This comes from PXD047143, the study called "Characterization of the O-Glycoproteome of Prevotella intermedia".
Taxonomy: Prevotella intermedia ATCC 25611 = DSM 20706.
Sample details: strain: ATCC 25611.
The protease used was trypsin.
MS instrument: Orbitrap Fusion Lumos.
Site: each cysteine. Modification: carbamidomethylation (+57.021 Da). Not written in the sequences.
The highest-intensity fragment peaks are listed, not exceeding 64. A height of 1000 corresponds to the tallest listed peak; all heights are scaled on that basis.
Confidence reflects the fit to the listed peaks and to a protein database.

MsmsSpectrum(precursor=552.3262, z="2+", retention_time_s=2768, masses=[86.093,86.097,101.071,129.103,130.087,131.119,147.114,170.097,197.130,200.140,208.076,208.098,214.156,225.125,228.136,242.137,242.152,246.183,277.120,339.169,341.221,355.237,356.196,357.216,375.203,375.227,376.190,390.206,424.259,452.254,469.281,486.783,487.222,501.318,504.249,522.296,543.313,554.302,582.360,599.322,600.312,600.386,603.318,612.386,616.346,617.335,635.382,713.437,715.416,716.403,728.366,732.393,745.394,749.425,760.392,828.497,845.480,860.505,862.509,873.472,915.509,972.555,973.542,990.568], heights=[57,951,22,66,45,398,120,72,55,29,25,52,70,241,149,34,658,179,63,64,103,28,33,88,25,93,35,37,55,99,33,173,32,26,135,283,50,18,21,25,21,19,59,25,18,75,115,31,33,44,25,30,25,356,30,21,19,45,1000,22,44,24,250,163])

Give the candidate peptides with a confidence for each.
IQINIFEVK
Reliability: almost certain, 99%

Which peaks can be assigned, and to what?
- Imm-L/I, 86.097
- Imm-Q, 101.071
- y1-H2O+, 129.103
- y1-NH3+, 130.087
- y1+, 147.114
- internal IN-CO, 200.140
- a2+, 214.156
- b2-NH3+, 225.125
- internal IN, 228.136
- b2+, 242.152
- y2+, 246.183
- internal FE, 277.120
- internal INI, 341.221
- b3+, 355.237
- internal QIN, 356.196
- y3-H2O+, 357.216
- internal NIF, 375.203
- y3+, 375.227
- internal FEV, 376.190
- internal IFE, 390.206
- b4-NH3+, 452.254
- b4+, 469.281
- y8-H2O++, 486.783
- internal NIFE, 504.249
- y4+, 522.296
- b5+, 582.360
- y5+, 635.382
- y6-NH3+, 732.393
- y6+, 749.425
- y7-NH3+, 845.480
- y7+, 862.509
- y8-H2O+, 972.555
- y8-NH3+, 973.542
- y8+, 990.568

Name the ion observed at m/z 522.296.
mz=522.296; ion=y4+; description=the last 4 residues (FEVK), charge 1+

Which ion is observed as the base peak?
For m/z 862.509, the assignment is y7+: the last 7 residues (INIFEVK), charge 1+.

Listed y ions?
y1, y2, y3, y4, y5, y6, y7 and y8.